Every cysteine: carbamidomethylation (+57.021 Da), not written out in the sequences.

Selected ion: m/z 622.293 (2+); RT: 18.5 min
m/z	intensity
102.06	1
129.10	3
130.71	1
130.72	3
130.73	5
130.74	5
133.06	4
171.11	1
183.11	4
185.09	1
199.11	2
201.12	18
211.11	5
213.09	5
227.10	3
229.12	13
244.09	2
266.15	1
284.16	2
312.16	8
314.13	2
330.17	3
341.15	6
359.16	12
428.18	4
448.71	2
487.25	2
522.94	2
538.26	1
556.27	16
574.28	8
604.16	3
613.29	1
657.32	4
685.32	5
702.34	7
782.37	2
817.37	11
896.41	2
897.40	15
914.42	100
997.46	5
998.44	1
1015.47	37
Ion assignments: 133.06 -> y1 | 359.16 -> y3 | 487.25 -> y4 | 574.28 -> y5 | 702.34 -> y6 | 817.37 -> y7 | 914.42 -> y8 | 1015.47 -> y9 | 229.12 -> b2 | 330.17 -> b3 | 556.27 -> b10 2+ | 244.09 -> y2-H2O | 341.15 -> y3-H2O | 685.32 -> y6-NH3 | 896.41 -> y8-H2O | 897.40 -> y8-NH3 | 448.71 -> y8-H2O 2+ | 997.46 -> y9-H2O | 998.44 -> y9-NH3 | 211.11 -> b2-H2O | 312.16 -> b3-H2O | 102.06 -> a1 | 201.12 -> a2 | 613.29 -> precursor-H2O 2+ | 171.11 -> int TP-CO | 185.09 -> int PD-CO | 199.11 -> int TP | 213.09 -> int PD | 227.10 -> int PE | 314.13 -> int TPD | 428.18 -> int PDQS
Interpretation: EVTPDQSKPEN (confidence 99%)
Calculated monoisotopic mass: 1242.5728 Da
Explained intensity: 90%
Cleavages seen: 8 of 10
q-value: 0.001
Protein: Protein Mis18-beta (OIP5, O43482)
Position in protein: 219-229
Species: Homo sapiens
Observed mass: 1242.571 Da
Order taken from the database: E1-V2, P9-E10

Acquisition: Biological source: Homo sapiens. Conditions of this sample: strain: Fibro-iPSC; material: cells; treatment: untreated; extract: MHC class I immunoprecipitation (W6/32). Protease: none. Run on Q Exactive HF.